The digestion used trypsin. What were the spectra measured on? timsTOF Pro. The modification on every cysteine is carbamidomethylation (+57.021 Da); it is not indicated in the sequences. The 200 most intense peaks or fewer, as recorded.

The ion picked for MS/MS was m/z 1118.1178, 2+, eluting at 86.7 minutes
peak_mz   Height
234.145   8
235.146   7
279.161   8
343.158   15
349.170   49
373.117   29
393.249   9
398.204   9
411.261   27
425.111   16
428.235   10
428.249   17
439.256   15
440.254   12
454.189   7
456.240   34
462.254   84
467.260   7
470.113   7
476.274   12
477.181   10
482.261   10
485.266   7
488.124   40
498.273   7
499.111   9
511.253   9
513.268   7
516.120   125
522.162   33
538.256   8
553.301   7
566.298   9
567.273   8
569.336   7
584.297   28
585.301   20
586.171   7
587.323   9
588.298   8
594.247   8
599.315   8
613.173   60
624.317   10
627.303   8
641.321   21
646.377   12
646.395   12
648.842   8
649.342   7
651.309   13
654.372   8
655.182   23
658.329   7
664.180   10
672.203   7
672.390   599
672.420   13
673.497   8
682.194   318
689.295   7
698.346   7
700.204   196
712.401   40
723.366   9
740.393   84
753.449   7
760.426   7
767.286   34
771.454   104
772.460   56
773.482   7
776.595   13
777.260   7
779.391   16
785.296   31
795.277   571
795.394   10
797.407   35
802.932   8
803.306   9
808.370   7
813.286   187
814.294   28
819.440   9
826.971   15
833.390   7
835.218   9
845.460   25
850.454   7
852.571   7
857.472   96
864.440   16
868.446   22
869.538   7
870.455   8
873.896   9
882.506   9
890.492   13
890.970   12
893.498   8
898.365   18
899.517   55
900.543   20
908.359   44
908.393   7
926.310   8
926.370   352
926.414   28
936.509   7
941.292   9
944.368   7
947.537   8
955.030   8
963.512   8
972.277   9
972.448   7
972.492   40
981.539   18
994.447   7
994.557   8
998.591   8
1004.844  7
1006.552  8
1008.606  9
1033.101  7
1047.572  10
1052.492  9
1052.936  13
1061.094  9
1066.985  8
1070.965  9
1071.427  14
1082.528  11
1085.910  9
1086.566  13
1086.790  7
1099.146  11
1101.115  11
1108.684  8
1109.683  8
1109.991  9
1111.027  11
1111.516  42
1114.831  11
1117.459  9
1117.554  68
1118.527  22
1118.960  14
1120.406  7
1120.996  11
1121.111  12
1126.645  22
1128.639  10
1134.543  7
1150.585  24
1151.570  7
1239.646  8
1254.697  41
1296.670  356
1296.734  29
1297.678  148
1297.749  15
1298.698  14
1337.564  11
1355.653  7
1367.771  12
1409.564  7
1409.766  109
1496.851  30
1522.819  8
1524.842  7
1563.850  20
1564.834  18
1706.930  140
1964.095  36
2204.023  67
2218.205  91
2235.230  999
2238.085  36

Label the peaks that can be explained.
234.145 y2; 349.170 y3; 462.254 y4; 672.390 y6; 771.454 y7; 899.517 y8; 998.591 y9; 1126.645 y10; 1254.697 y11; 1367.771 y12; 890.492 y17^2; 1964.095 y19; 343.158 b4; 456.240 b5; 584.297 b6; 641.321 b7; 740.393 b8; 797.407 b9; 868.446 b10; 981.539 b11; 1563.850 b16; 654.372 y6-H2O; 753.449 y7-H2O; 566.298 b6-H2O; 567.273 b6-NH3; 723.366 b8-NH3; 779.391 b9-H2O; 963.512 b11-H2O; 428.249 a5; 2235.230 p; 585.301 b6 13C; 772.460 y7 13C

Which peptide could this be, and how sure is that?
DGVALQGVGALQQVQVPIIDSK
Estimated probability: 0.99
Close rivals: -

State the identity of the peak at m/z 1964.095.
The peak at m/z 1964.095 comes from y19, that is, the last 19 residues (ALQGVGALQQVQVPIIDSK), charge 1+.

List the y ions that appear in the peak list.
y2, y3, y4, y6, y7, y8, y9, y10, y11, y12, y17 and y19.

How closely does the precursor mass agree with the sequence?
m/z calculated: 1118.1208. Resulting error: -2.7 ppm.